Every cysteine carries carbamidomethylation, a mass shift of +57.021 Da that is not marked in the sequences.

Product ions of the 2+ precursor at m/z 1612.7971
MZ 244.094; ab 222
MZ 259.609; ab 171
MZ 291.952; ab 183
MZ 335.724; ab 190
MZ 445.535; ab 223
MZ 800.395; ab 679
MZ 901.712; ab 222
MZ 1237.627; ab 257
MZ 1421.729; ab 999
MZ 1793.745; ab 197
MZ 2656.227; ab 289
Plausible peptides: {"QDLSAAAAAGIFWASDVEPSPLNLSSGPEPAR": "60%", "other": "40%"}
Precursor neutral mass: 3223.580 Da
Fragment annotation: 244.094 -> b2; 800.395 -> y8; 1421.729 -> y14

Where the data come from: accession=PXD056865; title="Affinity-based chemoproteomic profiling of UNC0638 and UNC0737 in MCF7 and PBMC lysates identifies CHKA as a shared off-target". The sample was taken from Homo sapiens. Proteins were subjected to digestion with trypsin. Instrument | Q Exactive. These are deconvoluted peaks, so an ion of higher charge, the precursor included, can appear at its 1+ m/z.